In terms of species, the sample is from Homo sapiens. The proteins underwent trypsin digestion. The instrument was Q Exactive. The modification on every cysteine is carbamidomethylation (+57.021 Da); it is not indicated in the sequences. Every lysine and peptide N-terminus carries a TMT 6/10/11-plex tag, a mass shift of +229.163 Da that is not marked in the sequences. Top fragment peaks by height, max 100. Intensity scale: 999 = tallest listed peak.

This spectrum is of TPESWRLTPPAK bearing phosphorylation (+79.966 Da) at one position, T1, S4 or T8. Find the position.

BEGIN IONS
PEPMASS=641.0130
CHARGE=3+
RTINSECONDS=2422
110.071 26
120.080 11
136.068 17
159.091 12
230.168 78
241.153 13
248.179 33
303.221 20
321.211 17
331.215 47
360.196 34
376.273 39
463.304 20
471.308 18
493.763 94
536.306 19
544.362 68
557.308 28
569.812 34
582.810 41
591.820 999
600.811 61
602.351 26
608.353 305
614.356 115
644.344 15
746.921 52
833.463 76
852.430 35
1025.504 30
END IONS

Modification at T8 explains b6 2+ at 493.763 and b4 at 644.344; modification at S4 does not. Modification at T8 explains b1 at 331.215, b6 2+ at 493.763 and b3 at 557.308; modification at T1 does not. The modified residue is T8: TPESWRLT[+79.9663]PPAK.

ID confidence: 99%
Fragment ions: 376.273 y1, 544.362 y3, 321.211 y4 2+, 331.215 b1, 557.308 b3, 644.344 b4, 493.763 b6 2+, 746.921 y11-H3PO4 2+, 591.820 b8-H3PO4 2+, 303.221 a1, 608.353 parent-H3PO4 3+, 159.091 Imm-W, 230.168 cleaved tag